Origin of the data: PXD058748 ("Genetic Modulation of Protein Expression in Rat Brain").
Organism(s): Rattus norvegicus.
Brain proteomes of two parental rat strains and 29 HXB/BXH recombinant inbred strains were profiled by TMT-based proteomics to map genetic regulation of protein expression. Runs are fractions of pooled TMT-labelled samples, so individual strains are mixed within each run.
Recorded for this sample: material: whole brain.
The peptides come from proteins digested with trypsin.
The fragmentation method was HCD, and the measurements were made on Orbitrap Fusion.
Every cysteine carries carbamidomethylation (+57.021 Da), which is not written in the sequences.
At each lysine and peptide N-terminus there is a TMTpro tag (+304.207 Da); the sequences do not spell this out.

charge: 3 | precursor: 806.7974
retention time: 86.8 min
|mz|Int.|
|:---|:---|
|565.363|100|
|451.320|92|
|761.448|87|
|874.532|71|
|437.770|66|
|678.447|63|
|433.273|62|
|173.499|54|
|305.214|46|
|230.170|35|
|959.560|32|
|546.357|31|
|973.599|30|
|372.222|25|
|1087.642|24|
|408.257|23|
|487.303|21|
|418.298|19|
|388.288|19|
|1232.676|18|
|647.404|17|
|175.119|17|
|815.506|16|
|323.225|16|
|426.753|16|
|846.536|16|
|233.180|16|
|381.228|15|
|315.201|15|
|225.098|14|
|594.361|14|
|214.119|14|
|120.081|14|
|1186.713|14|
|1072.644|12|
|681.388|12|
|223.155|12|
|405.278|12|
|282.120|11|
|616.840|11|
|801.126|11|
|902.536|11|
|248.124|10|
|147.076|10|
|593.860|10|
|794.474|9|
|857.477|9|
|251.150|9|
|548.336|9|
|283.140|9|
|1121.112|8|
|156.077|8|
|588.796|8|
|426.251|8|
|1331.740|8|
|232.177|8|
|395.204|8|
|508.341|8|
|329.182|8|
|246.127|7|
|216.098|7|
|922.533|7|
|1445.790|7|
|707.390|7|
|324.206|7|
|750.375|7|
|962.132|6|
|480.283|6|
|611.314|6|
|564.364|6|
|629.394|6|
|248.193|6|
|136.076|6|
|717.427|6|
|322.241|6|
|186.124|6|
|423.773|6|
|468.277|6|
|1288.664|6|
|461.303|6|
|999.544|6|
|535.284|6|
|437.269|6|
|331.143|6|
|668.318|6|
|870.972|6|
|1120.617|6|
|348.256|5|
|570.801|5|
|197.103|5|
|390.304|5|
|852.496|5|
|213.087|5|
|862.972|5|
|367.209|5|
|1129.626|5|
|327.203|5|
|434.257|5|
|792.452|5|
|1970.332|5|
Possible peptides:
1. QLTNLVNVCLGSHINK	0.99
Formula: C93[13C]14H182N26[15N]4O30S
Intensity explained: 59%
Bonds covered: 15 of 15
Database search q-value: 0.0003
Measured neutral mass: 2417.370 Da
What each peak is: internal VN-CO at 186.124 | internal SH-CO at 197.103 | internal VN at 214.119 | internal TN at 216.098 | internal HI-CO at 223.155 | internal SH at 225.098 | internal HI at 251.150 | internal GSH at 282.120 | intact tag at 305.214 | internal NLV at 327.203 | internal LTN at 329.182 | internal CLG at 331.143 | internal LGSH at 395.204 | a_1 at 405.278 | y_4 2+ at 408.257 | b_1 at 433.273 | y_1 at 451.320 | y_6 2+ at 480.283 | b_2 at 546.357 | y_2-NH3 at 548.336 | y_2 at 565.363 | y_8 2+ at 616.840 | b_3-H2O at 629.394 | b_3 at 647.404 | y_3 at 678.447 | b_4 at 761.448 | precursor-NH3 3+ at 801.126 | y_4 at 815.506 | a_5 at 846.536 | b_13 2+ at 870.972 | b_5 at 874.532 | y_5 at 902.536 | y_6 at 959.560 | b_6 at 973.599 | y_7 at 1072.644 | b_7 at 1087.642 | b_8 at 1186.713 | y_8 at 1232.676 | y_9 at 1331.740 | y_10 at 1445.790